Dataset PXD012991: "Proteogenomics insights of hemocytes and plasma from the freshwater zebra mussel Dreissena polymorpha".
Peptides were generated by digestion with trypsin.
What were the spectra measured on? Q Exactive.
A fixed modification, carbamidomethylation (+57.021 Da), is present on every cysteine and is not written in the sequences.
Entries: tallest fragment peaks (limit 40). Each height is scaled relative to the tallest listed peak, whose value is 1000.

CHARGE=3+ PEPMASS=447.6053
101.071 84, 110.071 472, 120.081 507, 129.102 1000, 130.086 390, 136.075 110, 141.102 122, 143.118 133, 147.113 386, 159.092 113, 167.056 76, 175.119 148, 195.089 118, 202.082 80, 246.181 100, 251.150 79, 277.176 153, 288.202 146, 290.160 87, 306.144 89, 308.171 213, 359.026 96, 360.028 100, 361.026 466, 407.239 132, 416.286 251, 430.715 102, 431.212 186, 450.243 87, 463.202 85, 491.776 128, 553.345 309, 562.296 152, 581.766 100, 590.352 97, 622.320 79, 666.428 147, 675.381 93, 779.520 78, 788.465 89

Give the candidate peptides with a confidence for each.
1. KQTGFLLHGLVK | very strong

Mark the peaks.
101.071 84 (immonium Q), 110.071 472 (immonium H), 120.081 507 (b2-H2O++), 129.102 1000 (y1-H2O), 130.086 390 (y1-NH3), 136.075 110 (?), 141.102 122 (?), 143.118 133 (?), 147.113 386 (y1), 159.092 113 (?), 167.056 76 (?), 175.119 148 (?), 195.089 118 (int HG), 202.082 80 (?), 246.181 100 (y2), 251.150 79 (int LH), 277.176 153 (y5++), 288.202 146 (?), 290.160 87 (?), 306.144 89 (int TGF), 308.171 213 (int LHG), 359.026 96 (?), 360.028 100 (?), 361.026 466 (?), 407.239 132 (int HGLV), 416.286 251 (y4), 430.715 102 (?), 431.212 186 (?), 450.243 87 (?), 463.202 85 (?), 491.776 128 (b9++), 553.345 309 (y5), 562.296 152 (b5), 581.766 100 (?), 590.352 97 (?), 622.320 79 (?), 666.428 147 (y6), 675.381 93 (b6), 779.520 78 (?), 788.465 89 (b7)

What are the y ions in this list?
y1, y2, y4, y5 and y6.